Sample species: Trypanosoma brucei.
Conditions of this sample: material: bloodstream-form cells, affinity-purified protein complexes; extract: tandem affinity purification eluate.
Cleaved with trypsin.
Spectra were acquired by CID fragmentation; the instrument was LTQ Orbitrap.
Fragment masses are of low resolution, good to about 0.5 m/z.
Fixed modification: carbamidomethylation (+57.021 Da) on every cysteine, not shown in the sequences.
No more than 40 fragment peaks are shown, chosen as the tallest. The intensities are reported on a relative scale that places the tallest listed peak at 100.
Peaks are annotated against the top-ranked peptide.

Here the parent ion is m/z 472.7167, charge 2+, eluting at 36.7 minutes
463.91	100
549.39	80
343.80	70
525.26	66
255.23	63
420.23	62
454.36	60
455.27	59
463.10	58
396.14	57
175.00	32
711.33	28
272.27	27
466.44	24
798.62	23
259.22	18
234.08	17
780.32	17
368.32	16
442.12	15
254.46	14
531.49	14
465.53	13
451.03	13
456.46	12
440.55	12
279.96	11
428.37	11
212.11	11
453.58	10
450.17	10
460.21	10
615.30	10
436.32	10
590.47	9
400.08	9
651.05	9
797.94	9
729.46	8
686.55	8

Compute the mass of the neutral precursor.
Neutral mass = 2 × (m/z − 1.00728) = 943.419 Da.

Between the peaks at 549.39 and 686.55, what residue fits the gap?
Gap 137.16: histidine (H), residue mass 137.06.

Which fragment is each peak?
234.08 = y2 +SK; 420.23 = y3 +W; 549.39 = y4 +E; 686.55 = y5 +H; 343.80 = y5 2+; 259.22 = b2 +[Gln->pyro-Glu]-QF; 396.14 = b3 +H; 525.26 = b4 +E; 711.33 = b5 +W; 780.32 = b6-H2O; 368.32 = a3; 463.91 = parent-H2O 2+

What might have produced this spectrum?
[Gln->pyro-Glu]-QFHEWSK (prob. 0.99)

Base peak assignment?
The signal at m/z 463.91 is annotated parent-H2O 2+: the whole peptide after loss of water.